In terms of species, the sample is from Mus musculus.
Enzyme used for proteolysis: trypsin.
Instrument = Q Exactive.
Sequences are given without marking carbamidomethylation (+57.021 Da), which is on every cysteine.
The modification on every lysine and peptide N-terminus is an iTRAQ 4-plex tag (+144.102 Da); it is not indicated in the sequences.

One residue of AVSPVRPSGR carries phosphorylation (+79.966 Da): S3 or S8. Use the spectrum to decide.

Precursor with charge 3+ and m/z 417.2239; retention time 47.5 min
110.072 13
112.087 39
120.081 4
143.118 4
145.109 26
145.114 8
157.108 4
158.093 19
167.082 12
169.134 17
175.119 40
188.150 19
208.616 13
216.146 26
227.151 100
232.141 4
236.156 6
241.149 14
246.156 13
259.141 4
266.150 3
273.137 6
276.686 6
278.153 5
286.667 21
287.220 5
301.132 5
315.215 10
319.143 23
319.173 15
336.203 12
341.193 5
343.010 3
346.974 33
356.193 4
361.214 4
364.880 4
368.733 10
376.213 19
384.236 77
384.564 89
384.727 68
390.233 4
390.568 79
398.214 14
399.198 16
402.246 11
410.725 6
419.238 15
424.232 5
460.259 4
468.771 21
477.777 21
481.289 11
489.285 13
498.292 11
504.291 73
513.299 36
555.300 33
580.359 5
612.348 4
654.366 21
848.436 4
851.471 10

Answer: S3 (AVS[Phospho]PVRPSGR). A modification at S3 accounts for y5++ at 286.667, y3 at 319.173 and y7++ at 384.727, whereas one at S8 does not.

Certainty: near certain
Identified fragments:
| m/z | ion |
|---|---|
| 175.119 | y1 |
| 232.141 | y2 |
| 319.173 | y3 |
| 208.616 | y4++ |
| 286.667 | y5++ |
| 336.203 | y6++ |
| 384.727 | y7++ |
| 216.146 | b1 |
| 315.215 | b2 |
| 157.108 | y1-H2O |
| 158.093 | y1-NH3 |
| 398.214 | y4-H2O |
| 399.198 | y4-NH3 |
| 555.300 | y5-NH3 |
| 278.153 | y5-NH3++ |
| 654.366 | y6-NH3 |
| 376.213 | y7-NH3++ |
| 419.238 | y8-H3PO4++ |
| 468.771 | y9-H3PO4++ |
| 384.236 | b3-H3PO4 |
| 481.289 | b4-H3PO4 |
| 580.359 | b5-H3PO4 |
| 368.733 | b6-H3PO4++ |
| 489.285 | b9-H3PO4++ |
| 188.150 | a1 |
| 287.220 | a2 |
| 384.564 | prec-H3PO4+++ |
| 341.193 | RPS internal |
| 112.087 | imm R-NH3 |
| 145.109 | whole tag |